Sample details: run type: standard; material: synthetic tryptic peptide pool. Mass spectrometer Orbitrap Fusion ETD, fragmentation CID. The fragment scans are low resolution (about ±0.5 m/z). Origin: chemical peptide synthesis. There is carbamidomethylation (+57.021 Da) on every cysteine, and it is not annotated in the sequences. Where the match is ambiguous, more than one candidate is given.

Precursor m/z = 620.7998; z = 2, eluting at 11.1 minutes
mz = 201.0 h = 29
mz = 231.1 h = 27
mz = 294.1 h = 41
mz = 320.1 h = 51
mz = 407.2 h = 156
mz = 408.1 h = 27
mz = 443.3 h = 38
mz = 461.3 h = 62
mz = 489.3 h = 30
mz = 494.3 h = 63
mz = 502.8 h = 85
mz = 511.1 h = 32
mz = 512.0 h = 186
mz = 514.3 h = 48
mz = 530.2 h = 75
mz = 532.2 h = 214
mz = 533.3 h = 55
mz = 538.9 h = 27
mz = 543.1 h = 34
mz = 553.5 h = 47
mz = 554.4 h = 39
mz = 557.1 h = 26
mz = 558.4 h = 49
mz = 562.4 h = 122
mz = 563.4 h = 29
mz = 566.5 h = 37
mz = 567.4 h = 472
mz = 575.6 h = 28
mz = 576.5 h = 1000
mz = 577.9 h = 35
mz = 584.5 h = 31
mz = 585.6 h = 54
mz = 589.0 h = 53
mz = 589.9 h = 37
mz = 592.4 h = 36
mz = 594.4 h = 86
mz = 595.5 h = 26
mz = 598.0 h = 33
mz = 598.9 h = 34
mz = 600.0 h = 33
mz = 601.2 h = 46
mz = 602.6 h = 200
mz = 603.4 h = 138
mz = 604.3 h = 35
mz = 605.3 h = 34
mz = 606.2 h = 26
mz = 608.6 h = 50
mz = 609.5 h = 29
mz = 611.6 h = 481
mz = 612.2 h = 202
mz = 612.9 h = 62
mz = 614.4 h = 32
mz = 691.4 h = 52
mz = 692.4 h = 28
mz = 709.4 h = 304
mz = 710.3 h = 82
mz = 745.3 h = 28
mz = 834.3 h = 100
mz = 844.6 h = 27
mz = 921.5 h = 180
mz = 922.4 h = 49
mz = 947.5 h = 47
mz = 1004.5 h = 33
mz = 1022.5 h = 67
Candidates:
  RHLSQSPDTEA, probability 99%
Modifications: none
Molecular formula: C50H81N17O20
Error: +0.5 ppm
Share of listed intensity explained: 67%
Cleavages seen: 7 of 10
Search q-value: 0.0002
Precursor neutral mass: 1239.585 Da
Specificity: one end was not made by the enzyme
Residues the ladder does not order: R1-H2, Q5-S6, P7-D8
Peak annotations: 576.5 (b10++) | 611.6 (precursor-H2O++) | 567.4 (b10-H2O++) | 709.4 (b6) | 532.2 (y5) | 512.0 (b9++) | 921.5 (b8) | 407.2 (b3) | 834.3 (y8) | 594.4 (a5) | 502.8 (b9-H2O++) | 710.3 (b6 isotope) | 1022.5 (b9) | 494.3 (b4) | 533.3 (y5 isotope) | 691.4 (b6-H2O) | 320.1 (y3) | 922.4 (b8 isotope) | 514.3 (y5-H2O) | 947.5 (y9) | 601.2 (y6-H2O) | 294.1 (b2) | 1004.5 (b9-H2O) | 201.0 (y2-H2O) | 408.1 (b3 isotope)